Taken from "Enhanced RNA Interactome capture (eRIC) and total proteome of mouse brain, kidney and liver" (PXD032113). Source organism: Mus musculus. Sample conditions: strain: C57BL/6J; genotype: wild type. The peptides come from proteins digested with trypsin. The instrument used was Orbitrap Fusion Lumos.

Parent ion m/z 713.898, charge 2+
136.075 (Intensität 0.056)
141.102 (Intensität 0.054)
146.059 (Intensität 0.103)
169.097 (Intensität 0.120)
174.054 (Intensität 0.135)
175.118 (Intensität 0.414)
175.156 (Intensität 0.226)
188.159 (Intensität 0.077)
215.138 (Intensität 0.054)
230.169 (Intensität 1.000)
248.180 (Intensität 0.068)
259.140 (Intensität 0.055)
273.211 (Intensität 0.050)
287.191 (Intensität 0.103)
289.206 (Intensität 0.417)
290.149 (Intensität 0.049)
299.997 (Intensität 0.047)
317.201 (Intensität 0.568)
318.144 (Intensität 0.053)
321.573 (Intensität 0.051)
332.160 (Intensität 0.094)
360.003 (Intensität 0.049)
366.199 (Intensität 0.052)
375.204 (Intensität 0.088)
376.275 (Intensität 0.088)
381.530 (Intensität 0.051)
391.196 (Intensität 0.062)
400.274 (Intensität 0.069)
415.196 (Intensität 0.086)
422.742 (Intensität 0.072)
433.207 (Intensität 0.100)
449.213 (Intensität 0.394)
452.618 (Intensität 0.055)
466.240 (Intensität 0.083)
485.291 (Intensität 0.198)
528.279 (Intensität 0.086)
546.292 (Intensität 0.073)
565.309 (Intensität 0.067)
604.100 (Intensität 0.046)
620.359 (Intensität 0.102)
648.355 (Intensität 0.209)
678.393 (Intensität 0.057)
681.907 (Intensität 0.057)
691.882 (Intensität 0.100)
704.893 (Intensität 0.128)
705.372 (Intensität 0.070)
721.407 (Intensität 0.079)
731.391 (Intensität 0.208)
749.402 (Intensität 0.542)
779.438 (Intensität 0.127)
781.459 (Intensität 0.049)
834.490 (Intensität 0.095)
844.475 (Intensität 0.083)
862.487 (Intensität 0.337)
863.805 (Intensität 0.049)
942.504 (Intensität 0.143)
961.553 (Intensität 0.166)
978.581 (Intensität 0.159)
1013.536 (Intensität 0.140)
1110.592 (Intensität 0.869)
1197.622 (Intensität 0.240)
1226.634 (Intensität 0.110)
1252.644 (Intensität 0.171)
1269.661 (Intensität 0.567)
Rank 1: [+229.1629]-SPAYTLVW[+3.9949]TR (90%)
Modifications: a TMT 6/10/11-plex tag on the N-terminus and oxidation to kynurenine on W8
Formula: C63[13C]4H104N15[15N]O18
Calculated mass: 1425.7819 Da
Bonds covered: 8 of 9
Protein: Basement membrane-specific heparan sulfate proteoglycan core protein (Hspg2, Q05793)
Neutral mass: 1425.781 Da
What each peak is: 136.075 imm(Y), 141.102 internal-PA-CO, 169.097 internal-PA, 175.118 y1, 215.138 internal-TL, 230.169 cleaved tag, 259.140 y2-NH3, 289.206 a1, 290.149 internal-VW[+3.9949], 317.201 b1, 332.160 internal-PAY, 391.196 internal-VW[+3.9949]T, 433.207 internal-PAYT, 449.213 y3-NH3, 466.240 y3, 485.291 b3, 546.292 internal-PAYTL, 565.309 y4, 620.359 a4, 648.355 b4, 678.393 y5, 704.893 precursor-H2O++, 721.407 a5, 731.391 b5-H2O, 749.402 b5, 779.438 y6, 834.490 a6, 844.475 b6-H2O, 862.487 b6, 942.504 y7, 961.553 b7, 1013.536 y8, 1110.592 y9